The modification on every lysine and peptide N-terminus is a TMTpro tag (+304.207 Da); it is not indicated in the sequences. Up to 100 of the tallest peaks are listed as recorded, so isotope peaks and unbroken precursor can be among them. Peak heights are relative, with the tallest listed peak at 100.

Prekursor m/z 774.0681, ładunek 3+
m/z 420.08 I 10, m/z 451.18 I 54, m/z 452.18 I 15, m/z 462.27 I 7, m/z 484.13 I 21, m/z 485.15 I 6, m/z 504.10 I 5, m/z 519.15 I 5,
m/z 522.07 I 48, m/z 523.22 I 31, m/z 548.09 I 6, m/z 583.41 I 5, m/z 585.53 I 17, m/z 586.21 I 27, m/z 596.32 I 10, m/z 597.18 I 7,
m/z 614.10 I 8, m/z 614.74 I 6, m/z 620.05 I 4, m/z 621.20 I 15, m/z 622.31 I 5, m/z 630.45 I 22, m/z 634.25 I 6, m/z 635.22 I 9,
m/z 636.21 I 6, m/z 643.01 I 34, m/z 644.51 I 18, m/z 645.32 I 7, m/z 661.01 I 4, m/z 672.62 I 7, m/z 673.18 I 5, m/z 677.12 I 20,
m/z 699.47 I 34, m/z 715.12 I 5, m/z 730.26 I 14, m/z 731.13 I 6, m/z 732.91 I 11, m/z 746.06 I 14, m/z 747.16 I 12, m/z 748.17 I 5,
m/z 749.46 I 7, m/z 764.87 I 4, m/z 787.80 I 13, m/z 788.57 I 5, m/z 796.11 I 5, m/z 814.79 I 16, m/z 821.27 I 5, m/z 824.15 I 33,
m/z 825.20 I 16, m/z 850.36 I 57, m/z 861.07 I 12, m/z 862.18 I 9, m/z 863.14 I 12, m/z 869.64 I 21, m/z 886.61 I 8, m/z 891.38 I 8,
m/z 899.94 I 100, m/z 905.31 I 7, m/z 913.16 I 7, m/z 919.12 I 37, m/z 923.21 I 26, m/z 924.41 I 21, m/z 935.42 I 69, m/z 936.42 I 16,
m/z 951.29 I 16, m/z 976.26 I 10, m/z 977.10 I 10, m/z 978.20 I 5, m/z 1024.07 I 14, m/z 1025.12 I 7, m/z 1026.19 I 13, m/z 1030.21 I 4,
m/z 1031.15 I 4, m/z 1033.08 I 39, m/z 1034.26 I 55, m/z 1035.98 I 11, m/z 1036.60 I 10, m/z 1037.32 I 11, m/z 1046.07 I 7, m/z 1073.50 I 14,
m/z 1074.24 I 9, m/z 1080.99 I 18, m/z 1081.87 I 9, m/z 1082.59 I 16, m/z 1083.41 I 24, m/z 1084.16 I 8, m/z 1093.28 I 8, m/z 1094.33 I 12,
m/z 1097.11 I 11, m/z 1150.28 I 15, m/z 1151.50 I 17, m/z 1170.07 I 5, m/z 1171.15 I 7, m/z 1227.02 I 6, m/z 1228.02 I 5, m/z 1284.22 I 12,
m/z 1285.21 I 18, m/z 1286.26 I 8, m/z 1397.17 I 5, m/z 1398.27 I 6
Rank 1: DVTGFVLGGHGDDM[Dioxidation]VPLVR [90%]
Mods: dioxidation on M14
Formula: C95[13C]7H163N25[15N]2O32S
Theoretical neutral mass: 2319.1854 Da
Error: -1.2 ppm
Bond coverage: 17 of 18
Fragment ions: 420.08 b1, 484.13 y4, 485.15 y4 M+1, 519.15 b2, 585.53 y10(2+), 614.10 y11(2+), 620.05 b3, 635.22 b10-H2O(2+), 643.01 y12(2+), 644.51 b10(2+), 672.62 b11(2+), 677.12 b4, 699.47 y13(2+), 730.26 b12(2+), 746.06 y6, 787.80 b13(2+), 824.15 b5, 825.20 b5 M+1, 861.07 y7, 869.64 b14(2+), 905.31 b6-H2O, 919.12 b15(2+), 923.21 b6, 976.26 y8, 1024.07 b17(2+), 1033.08 y9, 1073.50 b18(2+), 1093.28 b8, 1150.28 b9, 1284.22 y12

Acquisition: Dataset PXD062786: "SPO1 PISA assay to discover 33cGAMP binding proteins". Biological source: Bacillus phage SPO1. Recorded for this sample: material: phage-infected cell lysate; extract: soluble protein after heat treatment (PISA); multiplexed conditions: buffer control, 3′3′-cGAMP 200 µM, 3′3′-cGG 200 µM; heat gradient 48–58 °C. enzyme=trypsin. The mass spectrometer used was Orbitrap Eclipse, with CID as the fragmentation method. Low-resolution MS/MS; allow 0.5 m/z on fragment masses.